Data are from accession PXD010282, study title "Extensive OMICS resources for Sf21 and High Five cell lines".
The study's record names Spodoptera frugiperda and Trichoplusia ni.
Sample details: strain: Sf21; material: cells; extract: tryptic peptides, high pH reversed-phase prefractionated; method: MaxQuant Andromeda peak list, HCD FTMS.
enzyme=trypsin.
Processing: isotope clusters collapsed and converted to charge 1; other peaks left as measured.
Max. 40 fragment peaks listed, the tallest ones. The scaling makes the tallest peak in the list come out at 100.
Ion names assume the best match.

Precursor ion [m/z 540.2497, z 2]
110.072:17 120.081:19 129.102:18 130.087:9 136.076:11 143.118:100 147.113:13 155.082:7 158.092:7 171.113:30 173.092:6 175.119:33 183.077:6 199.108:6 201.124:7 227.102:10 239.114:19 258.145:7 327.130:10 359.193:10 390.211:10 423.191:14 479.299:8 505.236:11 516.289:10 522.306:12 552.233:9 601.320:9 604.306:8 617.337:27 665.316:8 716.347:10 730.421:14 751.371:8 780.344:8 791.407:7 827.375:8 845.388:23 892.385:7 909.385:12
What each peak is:
129.102 → y1-H2O
130.087 → y1-NH3
143.118 → a2
147.113 → y1
171.113 → b2
258.145 → y2-H2O
359.193 → y3-CH4SO
423.191 → y3
552.233 → y4
601.320 → y5-CH4SO
665.316 → y5
716.347 → y6-CH4SO
780.344 → y6
845.388 → y7-CH4SO
909.385 → y7
Interpretation: AVEDLEM(ox)EK [0.99]
Chemical formula: C44H74N10O19S | Mass error: -0.4 ppm | Share of listed intensity explained: 49% | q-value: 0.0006 | Organism: Spodoptera frugiperda | Observed mass: 1078.485 Da | Order taken from the database: A1-V2, M7-E8